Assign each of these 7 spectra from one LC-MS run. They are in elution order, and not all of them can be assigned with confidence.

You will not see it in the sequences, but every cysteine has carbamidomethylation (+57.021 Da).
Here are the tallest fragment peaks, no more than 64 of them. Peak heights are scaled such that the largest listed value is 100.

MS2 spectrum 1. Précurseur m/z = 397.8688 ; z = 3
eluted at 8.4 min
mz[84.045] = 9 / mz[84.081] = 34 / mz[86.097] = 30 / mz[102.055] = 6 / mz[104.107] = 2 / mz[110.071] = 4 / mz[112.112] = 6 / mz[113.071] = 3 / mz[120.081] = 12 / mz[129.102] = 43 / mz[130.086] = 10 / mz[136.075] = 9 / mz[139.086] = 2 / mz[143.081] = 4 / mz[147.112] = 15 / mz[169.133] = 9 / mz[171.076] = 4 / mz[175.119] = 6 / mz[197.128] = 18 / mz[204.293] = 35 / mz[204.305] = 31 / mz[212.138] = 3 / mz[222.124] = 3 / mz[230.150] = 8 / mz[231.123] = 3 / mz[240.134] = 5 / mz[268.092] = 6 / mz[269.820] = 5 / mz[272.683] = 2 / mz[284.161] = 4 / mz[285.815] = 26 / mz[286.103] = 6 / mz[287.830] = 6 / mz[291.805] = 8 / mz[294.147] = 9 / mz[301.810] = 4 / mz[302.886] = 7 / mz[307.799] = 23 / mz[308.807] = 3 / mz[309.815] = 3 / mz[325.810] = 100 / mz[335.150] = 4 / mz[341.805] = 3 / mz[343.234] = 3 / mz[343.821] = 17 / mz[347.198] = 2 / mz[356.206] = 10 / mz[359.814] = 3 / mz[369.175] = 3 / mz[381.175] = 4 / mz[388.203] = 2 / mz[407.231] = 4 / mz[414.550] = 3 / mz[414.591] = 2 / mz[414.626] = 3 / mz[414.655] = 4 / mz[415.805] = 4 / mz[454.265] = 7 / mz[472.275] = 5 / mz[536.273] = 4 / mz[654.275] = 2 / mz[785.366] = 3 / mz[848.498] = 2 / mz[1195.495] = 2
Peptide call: (+26.02)-LGSDEKEIM(+15.99)K, probability 70%
Identified fragments:
- E-18 immonium, 84.045
- K-17 immonium, 84.081
- L/I immonium, 86.097
- E immonium, 102.055
- a(1), 112.112
- y(1)-18, 129.102
- y(1)-17, 130.086
- y(1), 147.112
- a(2), 169.133
- b(2), 197.128
- y(2)-64, 230.150
- b(3), 284.161
- y(2), 294.147
- y(3)-64, 343.234
- b(4)-18, 381.175
- y(6)-18^2, 388.203
- y(3), 407.231
- y(4)-64, 472.275
- y(4), 536.273
- b(7), 785.366

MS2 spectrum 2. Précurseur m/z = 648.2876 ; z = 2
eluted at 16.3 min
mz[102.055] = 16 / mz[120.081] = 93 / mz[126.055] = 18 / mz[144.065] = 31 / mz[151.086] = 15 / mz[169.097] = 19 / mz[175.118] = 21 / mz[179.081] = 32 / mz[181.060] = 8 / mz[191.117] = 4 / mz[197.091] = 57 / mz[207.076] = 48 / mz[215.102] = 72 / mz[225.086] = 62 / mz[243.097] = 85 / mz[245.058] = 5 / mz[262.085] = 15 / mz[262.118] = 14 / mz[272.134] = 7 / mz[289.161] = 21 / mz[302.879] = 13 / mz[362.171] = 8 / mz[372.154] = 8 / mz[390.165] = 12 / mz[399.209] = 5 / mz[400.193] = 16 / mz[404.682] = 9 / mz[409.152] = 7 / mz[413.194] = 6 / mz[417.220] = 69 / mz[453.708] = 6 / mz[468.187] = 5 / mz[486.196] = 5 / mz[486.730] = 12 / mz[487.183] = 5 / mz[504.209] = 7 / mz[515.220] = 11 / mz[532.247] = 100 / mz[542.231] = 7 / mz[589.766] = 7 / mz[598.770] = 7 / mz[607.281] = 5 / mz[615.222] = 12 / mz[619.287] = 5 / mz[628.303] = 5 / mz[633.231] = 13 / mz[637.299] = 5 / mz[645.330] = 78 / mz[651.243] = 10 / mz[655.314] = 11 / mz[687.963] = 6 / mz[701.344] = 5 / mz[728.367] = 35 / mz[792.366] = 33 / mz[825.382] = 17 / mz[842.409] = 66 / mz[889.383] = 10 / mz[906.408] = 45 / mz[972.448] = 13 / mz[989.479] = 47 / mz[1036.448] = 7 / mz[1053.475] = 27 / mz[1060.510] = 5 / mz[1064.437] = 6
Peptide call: (+42.01)-EAFNM(+15.99)IDQNR, probability 75%
Identified fragments:
- E immonium, 102.055
- F immonium, 120.081
- a(1), 144.065
- y(1), 175.118
- a(2), 215.102
- b(2)-18, 225.086
- b(2), 243.097
- int NM(+15.99), 262.085
- int FN, 262.118
- y(2)-17, 272.134
- y(2), 289.161
- a(3), 362.171
- b(3)-18, 372.154
- b(3), 390.165
- y(3)-18, 399.209
- y(3)-17, 400.193
- int FNM(+15.99), 409.152
- y(3), 417.220
- y(7)^2, 453.708
- b(4)-18, 486.196
- b(4)-17, 487.183
- b(4), 504.209
- y(4)-17, 515.220
- y(4), 532.247
- y(5)-17, 628.303
- b(5)-18, 633.231
- y(5), 645.330
- b(5), 651.243
- y(6)-64, 728.367
- y(6), 792.366
- y(7)-64, 842.409
- y(7)-17, 889.383
- y(7), 906.408
- y(8)-64, 989.479
- y(8)-17, 1036.448
- y(8), 1053.475
- y(9)-64, 1060.510

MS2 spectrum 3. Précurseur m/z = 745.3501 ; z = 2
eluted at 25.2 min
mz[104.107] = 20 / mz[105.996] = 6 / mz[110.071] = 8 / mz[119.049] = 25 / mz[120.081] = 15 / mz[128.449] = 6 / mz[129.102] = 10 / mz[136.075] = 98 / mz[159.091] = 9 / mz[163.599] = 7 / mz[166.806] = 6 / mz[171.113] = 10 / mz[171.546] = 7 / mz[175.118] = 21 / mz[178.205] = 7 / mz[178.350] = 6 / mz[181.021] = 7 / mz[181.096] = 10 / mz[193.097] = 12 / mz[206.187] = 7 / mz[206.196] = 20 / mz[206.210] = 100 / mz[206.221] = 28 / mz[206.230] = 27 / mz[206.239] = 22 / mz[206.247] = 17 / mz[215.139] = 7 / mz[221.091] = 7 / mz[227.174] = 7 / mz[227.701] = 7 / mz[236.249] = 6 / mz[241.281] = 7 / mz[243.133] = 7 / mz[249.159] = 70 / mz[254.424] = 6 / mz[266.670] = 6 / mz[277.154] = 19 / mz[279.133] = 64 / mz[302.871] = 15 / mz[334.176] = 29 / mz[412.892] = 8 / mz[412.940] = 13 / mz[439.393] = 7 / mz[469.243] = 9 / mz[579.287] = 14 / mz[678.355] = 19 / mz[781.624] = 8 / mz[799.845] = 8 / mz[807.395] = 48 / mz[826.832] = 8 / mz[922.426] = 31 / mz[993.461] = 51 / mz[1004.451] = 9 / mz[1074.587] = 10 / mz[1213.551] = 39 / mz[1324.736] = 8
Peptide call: YLGYAN(+0.98)EVGEAFR, probability 99%
Identified fragments:
- F immonium, 120.081
- Y immonium, 136.075
- int LG, 171.113
- y(1), 175.118
- int GY-28, 193.097
- int GY, 221.091
- a(2), 249.159
- b(2), 277.154
- b(3), 334.176
- y(5), 579.287
- y(6), 678.355
- y(7), 807.395
- y(8), 922.426
- y(9), 993.461
- y(11), 1213.551

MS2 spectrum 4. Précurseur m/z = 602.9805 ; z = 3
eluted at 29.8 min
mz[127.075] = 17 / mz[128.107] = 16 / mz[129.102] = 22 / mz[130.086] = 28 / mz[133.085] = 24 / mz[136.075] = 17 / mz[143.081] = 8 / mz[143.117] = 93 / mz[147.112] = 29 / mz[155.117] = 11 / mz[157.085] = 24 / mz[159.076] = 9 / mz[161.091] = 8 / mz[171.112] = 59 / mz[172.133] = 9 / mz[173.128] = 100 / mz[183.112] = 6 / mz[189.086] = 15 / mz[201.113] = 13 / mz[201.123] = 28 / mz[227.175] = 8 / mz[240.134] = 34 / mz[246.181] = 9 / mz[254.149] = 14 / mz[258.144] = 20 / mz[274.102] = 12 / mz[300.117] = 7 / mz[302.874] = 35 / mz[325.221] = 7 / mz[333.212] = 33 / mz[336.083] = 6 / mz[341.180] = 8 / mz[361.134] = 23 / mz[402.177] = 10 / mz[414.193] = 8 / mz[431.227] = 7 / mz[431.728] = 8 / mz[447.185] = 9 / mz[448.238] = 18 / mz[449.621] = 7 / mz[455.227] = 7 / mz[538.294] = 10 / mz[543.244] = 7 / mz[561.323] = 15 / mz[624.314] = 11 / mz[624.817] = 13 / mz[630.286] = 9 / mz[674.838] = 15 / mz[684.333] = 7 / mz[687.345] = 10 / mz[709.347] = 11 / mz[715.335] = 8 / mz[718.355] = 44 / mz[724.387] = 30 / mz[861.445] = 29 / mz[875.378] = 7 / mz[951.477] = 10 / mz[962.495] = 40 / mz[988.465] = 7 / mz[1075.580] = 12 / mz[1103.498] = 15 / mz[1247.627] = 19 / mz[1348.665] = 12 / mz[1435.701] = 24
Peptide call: AVSLSTAGGQLNTSLGSDK via the M+1 peak, probability 75%
Identified fragments:
- y(1)-18, 129.102
- y(1)-17, 130.086
- a(2), 143.117
- y(1), 147.112
- b(2), 171.112
- b(3)-18, 240.134
- b(3), 258.144
- y(13)^2, 624.314
- y(13)^2+i, 624.817
- y(14)^2, 674.838
- y(15)-18^2, 709.347
- y(15)^2, 718.355
- y(13), 1247.627
- y(14), 1348.665
- y(15), 1435.701

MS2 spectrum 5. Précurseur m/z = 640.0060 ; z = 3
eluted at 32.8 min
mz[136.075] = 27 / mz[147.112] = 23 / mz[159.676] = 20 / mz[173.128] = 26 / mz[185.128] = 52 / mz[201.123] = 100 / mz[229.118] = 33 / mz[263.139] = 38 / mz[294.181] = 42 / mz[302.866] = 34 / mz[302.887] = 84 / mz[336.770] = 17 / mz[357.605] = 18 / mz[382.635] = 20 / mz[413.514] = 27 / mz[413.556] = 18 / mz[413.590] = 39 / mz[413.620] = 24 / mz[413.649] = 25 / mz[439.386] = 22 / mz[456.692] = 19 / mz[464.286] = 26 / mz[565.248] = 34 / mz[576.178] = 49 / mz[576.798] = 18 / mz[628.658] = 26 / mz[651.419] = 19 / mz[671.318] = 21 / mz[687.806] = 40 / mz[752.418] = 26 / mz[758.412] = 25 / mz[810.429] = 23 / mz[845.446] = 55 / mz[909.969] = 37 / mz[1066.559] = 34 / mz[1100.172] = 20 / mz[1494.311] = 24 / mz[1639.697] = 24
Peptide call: VEADLAGHGQEVLIGLFK and a sodium ion in place of a proton (+21.982 Da), position not fixed by the fragments, probability 40%
Identified fragments:
- y(1), 147.112
- a(2), 201.123
- b(2), 229.118
- y(2), 294.181
- y(4), 464.286
- b(11)^2, 565.248
- b(13)^2, 671.318
- y(14)^2, 752.418
- y(16)^2, 845.446
- y(17)^2, 909.969

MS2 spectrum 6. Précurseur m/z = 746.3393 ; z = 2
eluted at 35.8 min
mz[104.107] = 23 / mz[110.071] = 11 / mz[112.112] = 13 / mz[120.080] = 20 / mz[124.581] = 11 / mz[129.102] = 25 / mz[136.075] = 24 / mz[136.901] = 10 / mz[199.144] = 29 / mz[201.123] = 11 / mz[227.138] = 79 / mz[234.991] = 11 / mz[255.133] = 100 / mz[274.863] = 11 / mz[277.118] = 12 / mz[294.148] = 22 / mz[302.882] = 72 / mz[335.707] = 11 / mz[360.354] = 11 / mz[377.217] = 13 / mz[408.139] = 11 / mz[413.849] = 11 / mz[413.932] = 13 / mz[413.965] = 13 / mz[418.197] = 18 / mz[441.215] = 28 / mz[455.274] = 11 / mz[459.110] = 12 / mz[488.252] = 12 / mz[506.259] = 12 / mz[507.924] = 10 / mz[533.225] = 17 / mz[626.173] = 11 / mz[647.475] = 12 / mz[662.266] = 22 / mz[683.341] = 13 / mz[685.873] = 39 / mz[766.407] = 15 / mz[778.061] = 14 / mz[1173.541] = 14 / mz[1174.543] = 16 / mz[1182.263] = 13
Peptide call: (+26.02)-IDYDEFLEFM(+15.99)K, probability 90%
Identified fragments:
- a(1), 112.112
- F immonium, 120.080
- y(1)-18, 129.102
- Y immonium, 136.075
- a(2), 227.138
- b(2), 255.133
- y(2)-17, 277.118
- y(2), 294.148
- y(3)-64, 377.217
- int YDE, 408.139
- b(3), 418.197
- y(3), 441.215
- y(4)-64, 506.259
- b(4), 533.225
- b(5), 662.266
- y(5), 683.341
- y(6)-64, 766.407
- y(9)-64, 1173.541
- y(9)-64+i, 1174.543

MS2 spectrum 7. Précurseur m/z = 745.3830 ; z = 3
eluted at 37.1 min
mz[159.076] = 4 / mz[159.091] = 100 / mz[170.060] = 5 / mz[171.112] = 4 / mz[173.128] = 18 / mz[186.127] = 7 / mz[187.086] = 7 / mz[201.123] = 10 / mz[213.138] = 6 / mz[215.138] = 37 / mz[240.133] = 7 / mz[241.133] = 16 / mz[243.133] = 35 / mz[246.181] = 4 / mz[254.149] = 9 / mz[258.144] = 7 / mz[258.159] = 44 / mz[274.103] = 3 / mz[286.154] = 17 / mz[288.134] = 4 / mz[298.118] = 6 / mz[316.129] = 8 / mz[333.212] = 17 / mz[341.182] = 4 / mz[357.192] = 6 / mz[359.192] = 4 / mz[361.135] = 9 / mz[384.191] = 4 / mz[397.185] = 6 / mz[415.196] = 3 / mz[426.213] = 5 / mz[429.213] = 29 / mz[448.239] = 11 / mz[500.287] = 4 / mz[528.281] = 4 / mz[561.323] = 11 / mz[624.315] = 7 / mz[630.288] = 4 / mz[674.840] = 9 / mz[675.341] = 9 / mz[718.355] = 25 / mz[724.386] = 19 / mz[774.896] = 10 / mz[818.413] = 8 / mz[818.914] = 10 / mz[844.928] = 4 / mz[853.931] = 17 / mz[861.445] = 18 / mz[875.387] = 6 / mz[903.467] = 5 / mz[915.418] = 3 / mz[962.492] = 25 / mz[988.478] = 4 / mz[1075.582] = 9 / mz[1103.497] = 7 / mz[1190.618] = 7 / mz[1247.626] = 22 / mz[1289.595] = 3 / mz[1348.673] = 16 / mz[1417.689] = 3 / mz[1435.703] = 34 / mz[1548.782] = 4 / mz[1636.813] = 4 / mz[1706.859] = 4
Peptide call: none found

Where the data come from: The origin of the sample is Mus musculus. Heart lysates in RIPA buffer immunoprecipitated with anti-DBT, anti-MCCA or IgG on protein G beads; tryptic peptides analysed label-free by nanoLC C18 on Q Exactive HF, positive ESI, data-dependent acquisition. Sample conditions: genotype: wild type; treatment: anti-MCCA antibody pull-down. Enzymatic digestion was performed using trypsin. Note that fragmentation was by HCD.